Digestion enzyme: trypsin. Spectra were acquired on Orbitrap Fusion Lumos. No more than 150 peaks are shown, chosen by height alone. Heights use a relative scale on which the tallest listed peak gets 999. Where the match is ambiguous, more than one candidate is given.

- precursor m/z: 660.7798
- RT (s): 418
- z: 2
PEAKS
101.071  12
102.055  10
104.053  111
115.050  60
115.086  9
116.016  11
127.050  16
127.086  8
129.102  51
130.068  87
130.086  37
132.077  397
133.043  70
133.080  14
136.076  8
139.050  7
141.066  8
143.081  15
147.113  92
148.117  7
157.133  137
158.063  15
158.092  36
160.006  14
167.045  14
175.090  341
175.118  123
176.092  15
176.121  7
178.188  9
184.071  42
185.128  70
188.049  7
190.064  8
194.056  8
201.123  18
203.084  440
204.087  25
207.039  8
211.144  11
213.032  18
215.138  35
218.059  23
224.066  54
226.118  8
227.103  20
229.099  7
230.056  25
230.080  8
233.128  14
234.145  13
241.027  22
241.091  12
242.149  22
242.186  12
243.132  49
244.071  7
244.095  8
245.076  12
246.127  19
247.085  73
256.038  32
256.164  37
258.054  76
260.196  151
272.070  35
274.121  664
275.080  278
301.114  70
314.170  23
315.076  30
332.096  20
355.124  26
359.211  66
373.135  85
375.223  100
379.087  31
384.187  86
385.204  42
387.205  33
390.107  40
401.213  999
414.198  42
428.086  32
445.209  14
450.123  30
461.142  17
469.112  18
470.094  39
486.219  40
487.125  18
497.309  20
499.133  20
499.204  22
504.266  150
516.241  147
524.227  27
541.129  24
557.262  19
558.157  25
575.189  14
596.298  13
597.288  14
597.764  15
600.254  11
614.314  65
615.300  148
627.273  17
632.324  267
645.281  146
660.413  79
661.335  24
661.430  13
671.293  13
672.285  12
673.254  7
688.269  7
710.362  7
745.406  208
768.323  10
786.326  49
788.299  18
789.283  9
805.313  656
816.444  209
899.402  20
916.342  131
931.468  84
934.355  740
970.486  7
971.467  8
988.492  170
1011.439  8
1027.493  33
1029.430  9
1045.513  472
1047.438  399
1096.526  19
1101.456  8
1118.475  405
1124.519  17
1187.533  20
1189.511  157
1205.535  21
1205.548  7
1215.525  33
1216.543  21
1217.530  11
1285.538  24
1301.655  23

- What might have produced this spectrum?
  MAALEC(+57.02)EDPER
Probability: 0.99

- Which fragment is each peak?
  175.118 (y(1)); 401.213 (y(3)); 645.281 (y(5)); 934.355 (y(7)); 1047.438 (y(8)); 524.227 (y(8)^2); 1118.475 (y(9)); 1189.511 (y(10)); 203.084 (b(2)); 274.121 (b(3)); 387.205 (b(4)); 805.313 (b(7)); 158.092 (y(1)-17); 384.187 (y(3)-17); 627.273 (y(5)-18); 916.342 (y(7)-18); 1029.430 (y(8)-18); 1101.456 (y(9)-17); 175.090 (a(2)); 246.127 (a(3)); 359.211 (a(4)); 115.086 (int. AA-28); 143.081 (int. AA); 157.133 (int. AL-28); 185.128 (int. AL); 215.138 (int. LE-28); 227.103 (int. PE); 243.132 (int. LE); 245.076 (int. ED); 256.164 (int. AAL); 314.170 (int. ALE); 102.055 (imm(E)); 104.053 (imm(M)); 133.043 (imm(C(cam))); 176.092 (a(2) isotope); 176.121 (y(1) isotope); 204.087 (b(2) isotope)

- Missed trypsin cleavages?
  Missed cleavages: none.

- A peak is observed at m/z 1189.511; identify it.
  Peak at m/z 1189.511, assigned y(10): the last 10 residues (AALECEDPER), charge 1+.

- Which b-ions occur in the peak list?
  b2, b3, b4 and b7.